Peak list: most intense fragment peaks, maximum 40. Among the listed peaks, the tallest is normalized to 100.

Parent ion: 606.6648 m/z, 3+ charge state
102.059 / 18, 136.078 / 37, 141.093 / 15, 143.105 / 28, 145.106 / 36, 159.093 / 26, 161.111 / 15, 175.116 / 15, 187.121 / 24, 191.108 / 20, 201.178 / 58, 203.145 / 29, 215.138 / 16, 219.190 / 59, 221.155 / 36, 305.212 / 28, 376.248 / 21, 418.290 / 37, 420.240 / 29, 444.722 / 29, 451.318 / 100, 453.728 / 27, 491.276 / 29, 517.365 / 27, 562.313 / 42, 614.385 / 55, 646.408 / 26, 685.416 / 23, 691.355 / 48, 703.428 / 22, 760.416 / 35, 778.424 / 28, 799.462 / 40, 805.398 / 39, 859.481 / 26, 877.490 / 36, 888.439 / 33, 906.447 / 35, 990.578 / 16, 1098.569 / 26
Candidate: (+304.21)-DAAENTLNAYK(+304.21)
Certainty: near certain
Other possibilities: none
Matched intensity: 39%
Peak annotations:
y1 451.318
y2 614.385
b4 691.355
b3 562.313
y4 799.462
b5 805.398
b6 906.447
b6-H2O 888.439
b1 420.240
b2 491.276
cleaved tag 305.212
y3 685.416

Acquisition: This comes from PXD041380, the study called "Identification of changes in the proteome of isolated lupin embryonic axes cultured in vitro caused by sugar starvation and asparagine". The study covers Lupinus albus and Lupinus mutabilis. The study asks how sugar starvation and asparagine feeding change the proteome of lupin embryonic axes, with a focus on lipid breakdown, peroxisomes and autophagy. Embryonic axes of white lupin and Andean lupin were isolated from imbibed seeds and cultured for 96 h in the dark on Heller medium with or without 60 mM sucrose, each with or without 35 mM asparagine. Proteins were compared by multiplexed iTRAQ labelling in three independent experiments. Digest: trypsin. The data come from Q Exactive.